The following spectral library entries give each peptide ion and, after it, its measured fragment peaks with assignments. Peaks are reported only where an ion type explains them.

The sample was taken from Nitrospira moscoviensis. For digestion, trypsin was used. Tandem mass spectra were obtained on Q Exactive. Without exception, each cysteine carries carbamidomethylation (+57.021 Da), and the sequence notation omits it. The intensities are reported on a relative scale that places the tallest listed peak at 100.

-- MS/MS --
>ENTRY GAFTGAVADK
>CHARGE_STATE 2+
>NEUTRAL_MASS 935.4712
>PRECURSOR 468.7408
# mass/charge I assignment
72.081 18 imm V
84.081 12 imm K-NH3
101.071 23 a2
120.080 100 imm F
129.066 10 b2
129.101 16 y1-H2O
130.086 8 y1-NH3
147.112 11 y1
221.128 14 internal FT-CO
228.134 6 internal GAV
230.113 10 internal TGA
231.113 4 internal FT-H2O
249.122 6 internal FT
262.139 13 y2
333.176 19 y3
432.242 4 y4
560.301 21 y6
661.350 14 y7
Conf.: 99%

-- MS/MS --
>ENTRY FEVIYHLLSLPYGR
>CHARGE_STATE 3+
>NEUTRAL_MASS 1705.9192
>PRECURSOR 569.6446
# mass/charge I assignment
120.080 100 imm F
136.075 9 imm Y
175.118 8 y1
185.164 7 internal VI-CO
213.160 3 internal VI
223.154 9 internal HL-CO
246.632 4 y4^2
249.122 36 a2
251.149 7 internal HL
277.116 22 b2
301.128 9 internal YH
376.189 4 b3
395.201 5 y3
414.213 11 internal IYH
475.231 7 y4-NH3
489.272 3 b4
492.253 24 y4
513.281 3 internal VIYH
528.303 5 y9^2
605.341 6 y5
692.370 18 y6
805.450 27 y7
918.538 19 y8
1055.595 11 y9
Conf.: 99%